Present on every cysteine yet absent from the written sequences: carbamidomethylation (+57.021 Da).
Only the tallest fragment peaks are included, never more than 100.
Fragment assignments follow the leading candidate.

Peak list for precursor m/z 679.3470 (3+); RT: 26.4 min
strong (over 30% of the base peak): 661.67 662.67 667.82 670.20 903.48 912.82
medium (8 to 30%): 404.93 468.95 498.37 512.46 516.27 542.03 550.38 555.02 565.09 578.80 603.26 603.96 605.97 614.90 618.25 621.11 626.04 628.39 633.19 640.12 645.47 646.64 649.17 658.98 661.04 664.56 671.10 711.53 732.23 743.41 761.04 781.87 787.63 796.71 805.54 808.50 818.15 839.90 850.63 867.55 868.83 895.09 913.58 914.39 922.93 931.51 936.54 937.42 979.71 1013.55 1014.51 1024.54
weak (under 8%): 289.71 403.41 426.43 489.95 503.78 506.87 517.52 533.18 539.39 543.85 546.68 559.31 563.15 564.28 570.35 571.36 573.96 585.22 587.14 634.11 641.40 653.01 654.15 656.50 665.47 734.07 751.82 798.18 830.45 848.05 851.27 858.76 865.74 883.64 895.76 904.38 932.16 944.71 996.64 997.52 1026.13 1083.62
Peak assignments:
y4	516.27
y5 +E	645.47
y6 +Y	808.50
y6++	404.93
y7 +Q	936.54
y7++	468.95
y8++ +S	512.46
y13++	805.54
y15++ +TL	912.82
b9	1013.55
b11++ +SQ	614.90
b13++ +YE	761.04
b14++ +N	818.15
b15++ +V	867.55
b16++ +Q	931.51
y5-NH3	628.39
y15-H2O++	903.48
y4-H2O or b9-H2O++	498.37
b9 M+1	1014.51
Possible identities:
1. LVTLYHNATSQYENVQR (firm)
Mods: none; Monoisotopic mass: 2035.0123 Da; Mass error: +3.4 ppm; Bond coverage: 10 of 16; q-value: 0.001; Protein: Uncharacterized protein (Tb08.29H22.780, Q57VZ5); Species: Trypanosoma brucei; Measured neutral mass: 2035.019 Da; Order not fixed by the main ion series: L1-V2, T3-L4, Y5-T9

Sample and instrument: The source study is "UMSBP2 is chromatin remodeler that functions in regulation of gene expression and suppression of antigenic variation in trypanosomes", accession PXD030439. The sample was prepared from Trypanosoma brucei. The protease here was trypsin. Instrument used: LTQ Orbitrap. Fragmentation used: CID. Expect fragment mass errors of up to 0.5 m/z.